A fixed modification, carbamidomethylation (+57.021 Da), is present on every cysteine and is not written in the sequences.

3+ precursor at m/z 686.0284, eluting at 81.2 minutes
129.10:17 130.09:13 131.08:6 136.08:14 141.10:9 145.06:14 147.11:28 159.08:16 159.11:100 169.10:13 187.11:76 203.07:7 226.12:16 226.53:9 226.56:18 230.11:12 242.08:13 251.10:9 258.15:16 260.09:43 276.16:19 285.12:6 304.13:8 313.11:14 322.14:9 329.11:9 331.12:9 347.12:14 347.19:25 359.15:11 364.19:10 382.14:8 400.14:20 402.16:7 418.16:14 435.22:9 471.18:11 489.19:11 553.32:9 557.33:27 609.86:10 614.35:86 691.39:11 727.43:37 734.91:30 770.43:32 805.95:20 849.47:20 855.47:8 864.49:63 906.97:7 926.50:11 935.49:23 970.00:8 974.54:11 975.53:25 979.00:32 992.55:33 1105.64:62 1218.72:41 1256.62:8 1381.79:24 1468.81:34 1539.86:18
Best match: VSGDSAASYLLQHIGPLAEK
Assignment confidence: very strong
Modifications: none
Chemical formula: C91H146N24O30
Theoretical neutral mass: 2055.0637 Da
Intensity explained: 88%
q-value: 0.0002
Observed mass: 2055.063 Da
Order taken from the database: P16-L17
Ions assigned: 147.11: y1, 276.16: y2, 347.19: y3, 557.33: y5, 614.35: y6, 727.43: y7, 864.49: y8, 992.55: y9, 1105.64: y10, 553.32: y10^2, 1218.72: y11, 609.86: y11^2, 1381.79: y12, 691.39: y12^2, 1468.81: y13, 734.91: y13^2, 1539.86: y14, 770.43: y14^2, 805.95: y15^2, 849.47: y16^2, 906.97: y17^2, 935.49: y18^2, 979.00: y19^2, 187.11: b2, 359.15: b4, 129.10: y1-H2O, 130.09: y1-NH3, 258.15: y2-H2O, 974.54: y9-H2O, 975.53: y9-NH3, 970.00: y19-H2O^2, 169.10: b2-H2O, 226.12: b3-H2O, 159.11: a2, 131.08: internal SA-CO, 145.06: internal SG, 159.08: internal SA, 203.07: internal DS, 230.11: internal SAA, 242.08: internal SGD-H2O, 251.10: internal SY, 260.09: internal SGD, 304.13: internal ASY-H2O, 322.14: internal ASY, 331.12: internal GDSA, 347.12: internal SGDS, 364.19: internal SYL, 435.22: internal ASYL, 136.08: immonium Y

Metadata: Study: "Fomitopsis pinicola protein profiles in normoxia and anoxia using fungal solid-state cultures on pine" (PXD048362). The sample derives from Fomitopsis pinicola. Digestion enzyme: trypsin. Instrument used: Orbitrap Exploris 480.